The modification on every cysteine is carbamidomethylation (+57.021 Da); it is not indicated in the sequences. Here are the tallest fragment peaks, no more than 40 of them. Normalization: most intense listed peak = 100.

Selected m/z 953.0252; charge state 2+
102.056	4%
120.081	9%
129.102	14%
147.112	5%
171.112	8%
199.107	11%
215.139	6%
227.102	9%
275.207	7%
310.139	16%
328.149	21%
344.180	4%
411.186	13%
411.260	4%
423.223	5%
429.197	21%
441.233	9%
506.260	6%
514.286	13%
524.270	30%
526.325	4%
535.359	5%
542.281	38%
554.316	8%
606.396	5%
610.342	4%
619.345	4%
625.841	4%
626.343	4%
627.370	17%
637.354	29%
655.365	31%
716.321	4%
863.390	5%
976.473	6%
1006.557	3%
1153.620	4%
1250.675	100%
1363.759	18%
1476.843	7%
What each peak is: y1 147.112; y2 275.207; y4 535.359; y5 606.396; y9 1006.557; y10 1153.620; y11 1250.675; y11++ 625.841; y12 1363.759; y13 1476.843; b2 199.107; b3 328.149; b4 429.197; b5 542.281; b6 655.365; y1-H2O 129.102; b3-H2O 310.139; b4-H2O 411.186; b5-H2O 524.270; b6-H2O 637.354; a2 171.112; a5 514.286; a6 627.370; internal TL 215.139; internal PE 227.102; internal ETL 344.180; internal PETL 441.233; internal PETLL 554.316; immonium E 102.056; immonium F 120.081; y11++ M+1 626.343
Top candidate: TPETLLPFAEAEAFLKK
Estimated confidence: 99%
Elemental formula: C90H141N19O26 | Theoretical neutral mass: 1904.0295 Da | Precursor mass error: +3.3 ppm | Bond coverage: 11 of 16 | Protein's organism: Homo sapiens | Observed mass: 1904.036 Da | Order not fixed by the main ion series: T1-P2, A9-E12, F14-L15

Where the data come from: The analysed material came from Homo sapiens. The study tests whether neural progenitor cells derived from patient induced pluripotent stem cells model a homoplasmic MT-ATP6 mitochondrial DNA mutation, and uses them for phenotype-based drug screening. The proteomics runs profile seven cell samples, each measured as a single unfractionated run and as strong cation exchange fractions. Sample conditions: method: strong cation exchange fractionation; extract: strong cation exchange peptide fraction; fraction: SCX fraction X. For digestion, trypsin was used. MS2 fragmentation method: HCD.